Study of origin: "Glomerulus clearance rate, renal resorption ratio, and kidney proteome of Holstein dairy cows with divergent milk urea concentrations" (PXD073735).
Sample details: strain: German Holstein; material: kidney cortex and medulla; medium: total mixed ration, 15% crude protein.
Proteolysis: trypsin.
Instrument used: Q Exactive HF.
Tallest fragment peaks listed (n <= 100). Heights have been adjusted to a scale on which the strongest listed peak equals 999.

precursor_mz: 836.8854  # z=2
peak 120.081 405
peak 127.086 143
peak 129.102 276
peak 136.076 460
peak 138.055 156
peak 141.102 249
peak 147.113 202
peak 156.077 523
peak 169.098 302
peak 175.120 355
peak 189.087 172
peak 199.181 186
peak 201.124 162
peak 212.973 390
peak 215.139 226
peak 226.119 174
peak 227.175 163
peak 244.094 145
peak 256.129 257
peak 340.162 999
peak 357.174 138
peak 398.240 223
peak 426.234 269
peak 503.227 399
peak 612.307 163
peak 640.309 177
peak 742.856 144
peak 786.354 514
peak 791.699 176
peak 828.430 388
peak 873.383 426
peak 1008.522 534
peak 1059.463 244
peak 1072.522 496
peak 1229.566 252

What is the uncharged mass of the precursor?
1671.756 Da, the result of (m/z minus 1.00728) times 2.

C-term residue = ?
The residue is histidine (H).

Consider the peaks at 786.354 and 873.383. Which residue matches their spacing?
Peak-to-peak difference 87.029; matches serine (S), residue mass 87.032.

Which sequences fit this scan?
TSPASGLWSPWYPSH
Assignment confidence: 90%
Alternative assignments: none

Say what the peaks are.
340.162,y3
156.077,y1
786.354,y6
136.076,immonium Y
873.383,y7
503.227,y4
169.098,PA internal
426.234,PASGL internal
256.129,SPA internal
1229.566,y10
141.102,PA-CO internal
1059.463,y8
189.087,b2
742.856,y13++
357.174,b4

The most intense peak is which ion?
m/z: 340.162 | Ion: y3 | Description: the last 3 residues (PSH), charge 1+

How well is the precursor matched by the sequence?
The calculated m/z comes out at 836.8914, for an error of -7.1 ppm.

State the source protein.
Nucleoporin 210 (NUP210, F1MPW7), residues 1875 to 1889.